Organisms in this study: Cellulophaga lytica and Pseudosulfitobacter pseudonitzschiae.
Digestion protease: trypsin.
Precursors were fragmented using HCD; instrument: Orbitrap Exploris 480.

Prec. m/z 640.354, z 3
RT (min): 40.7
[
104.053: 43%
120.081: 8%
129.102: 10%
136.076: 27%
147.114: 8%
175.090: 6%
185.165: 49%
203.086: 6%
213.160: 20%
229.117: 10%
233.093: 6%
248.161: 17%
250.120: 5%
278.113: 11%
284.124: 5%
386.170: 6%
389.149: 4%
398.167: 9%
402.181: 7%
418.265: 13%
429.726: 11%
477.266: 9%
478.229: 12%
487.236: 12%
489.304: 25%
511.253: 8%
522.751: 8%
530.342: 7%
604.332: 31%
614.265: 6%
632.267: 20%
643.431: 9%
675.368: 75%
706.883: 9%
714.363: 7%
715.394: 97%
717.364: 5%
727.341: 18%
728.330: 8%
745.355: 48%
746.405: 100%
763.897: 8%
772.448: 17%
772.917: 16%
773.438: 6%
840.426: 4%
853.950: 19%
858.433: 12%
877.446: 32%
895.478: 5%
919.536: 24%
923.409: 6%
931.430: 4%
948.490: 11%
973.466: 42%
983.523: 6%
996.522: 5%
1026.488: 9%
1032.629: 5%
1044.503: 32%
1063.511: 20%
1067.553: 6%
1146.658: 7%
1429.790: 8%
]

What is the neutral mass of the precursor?
In daltons, 1918.040, from (m/z − 1.00728) × 3.

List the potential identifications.
LVYNPGENIFEIINRK
Reliability: 0.99

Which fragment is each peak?
715.394 -> y12(2+) | 185.165 -> a2 | 136.076 -> Imm-Y | 919.536 -> y7 | 213.160 -> b2 | 853.950 -> y14(2+) | 129.102 -> y1-18 | 398.167 -> internal NPGE | 706.883 -> y12-17(2+) | 643.431 -> y5 | 511.253 -> internal PGENI | 120.081 -> Imm-F | 147.114 -> y1 | 763.897 -> y13-17(2+) | 1429.790 -> y12 | 530.342 -> y4 | 1146.658 -> y9 | 1032.629 -> y8 | 284.124 -> internal PGE